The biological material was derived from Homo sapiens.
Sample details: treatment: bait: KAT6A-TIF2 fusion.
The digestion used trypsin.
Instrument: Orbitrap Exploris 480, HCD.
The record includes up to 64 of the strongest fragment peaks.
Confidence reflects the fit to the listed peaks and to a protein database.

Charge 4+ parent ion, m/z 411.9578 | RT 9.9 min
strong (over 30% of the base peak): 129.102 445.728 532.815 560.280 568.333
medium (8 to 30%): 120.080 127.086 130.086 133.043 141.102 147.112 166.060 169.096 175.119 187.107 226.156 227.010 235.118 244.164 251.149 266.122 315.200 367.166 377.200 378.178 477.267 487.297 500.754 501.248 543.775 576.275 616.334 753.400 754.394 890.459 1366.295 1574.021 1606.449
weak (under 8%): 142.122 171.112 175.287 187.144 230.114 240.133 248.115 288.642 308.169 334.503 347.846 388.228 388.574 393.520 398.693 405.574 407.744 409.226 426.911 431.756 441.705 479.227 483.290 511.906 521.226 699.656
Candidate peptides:
#1 LHGAPKPHAC[Carbamidomethyl]PTC[Carbamidomethyl]AK (prob. 90%)
Elemental formula: C70H113N23O19S2 | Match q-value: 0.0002 | Protein: Zinc finger and BTB domain-containing protein 48 (ZBTB48, P10074) | Residues: 400-414 | Species: Homo sapiens
Fragment assignments: 129.102: y1-H2O+, 130.086: y1-NH3+, 133.043: immonium C(cam), 147.112: y1+, 251.149: b2+, 288.642: y5++, 308.169: b3+, 378.178: y3+, 479.227: y4+, 521.226: y9++, 576.275: y5+